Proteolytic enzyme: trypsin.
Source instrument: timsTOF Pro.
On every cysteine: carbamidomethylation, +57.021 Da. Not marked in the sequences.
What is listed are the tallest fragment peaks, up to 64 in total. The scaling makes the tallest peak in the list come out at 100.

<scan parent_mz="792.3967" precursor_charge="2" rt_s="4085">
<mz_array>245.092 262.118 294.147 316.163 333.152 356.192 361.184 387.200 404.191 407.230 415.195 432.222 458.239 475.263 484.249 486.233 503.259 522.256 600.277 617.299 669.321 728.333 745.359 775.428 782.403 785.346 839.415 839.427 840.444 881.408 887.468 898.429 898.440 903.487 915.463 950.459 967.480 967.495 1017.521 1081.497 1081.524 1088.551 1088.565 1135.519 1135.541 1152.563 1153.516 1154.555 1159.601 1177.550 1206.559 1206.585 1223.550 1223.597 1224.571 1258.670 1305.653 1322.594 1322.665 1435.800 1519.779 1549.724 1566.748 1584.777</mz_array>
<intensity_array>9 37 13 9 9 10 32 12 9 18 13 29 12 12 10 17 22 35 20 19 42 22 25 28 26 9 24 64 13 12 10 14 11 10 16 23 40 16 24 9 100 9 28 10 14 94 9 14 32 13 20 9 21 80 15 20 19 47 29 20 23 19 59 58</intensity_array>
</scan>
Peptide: FNVAANQGLFDLM[+15.9949]K
Reliability: 0.99
Molecular formula: C71H110N18O21S | Monoisotopic mass: 1582.7814 Da | Precursor mass error: -1.6 ppm | Intensity explained: 67% | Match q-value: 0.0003 | Measured neutral mass: 1582.779 Da | Residues the ladder does not order: F1-N2, M13-K14
Interpreted peaks: 245.09 (b2-NH3), 262.12 (b2), 294.15 (y2), 356.19 (NVAA internal), 361.18 (b3), 407.23 (y3), 415.20 (b4-NH3), 432.22 (b4), 475.26 (a5), 484.25 (y8^2), 486.23 (b5-NH3), 503.26 (b5), 522.26 (y4), 600.28 (b6-NH3), 617.30 (b6), 669.32 (y5), 728.33 (b7-NH3), 745.36 (b7), 775.43 (y7-CH4SO), 782.40 (y6), 785.35 (b8-NH3), 839.43 (y7), 887.47 (a9), 898.44 (b9-NH3), 903.49 (y8-CH4SO), 915.46 (b9), 950.46 (y8-NH3), 967.50 (y8), 1081.52 (y9), 1088.57 (y10-CH4SO), 1135.54 (y10-NH3), 1152.56 (y10), 1159.60 (y11-CH4SO), 1177.55 (b11), 1206.59 (y11-NH3), 1223.60 (y11), 1258.67 (y12-CH4SO), 1305.65 (y12-NH3), 1322.67 (y12)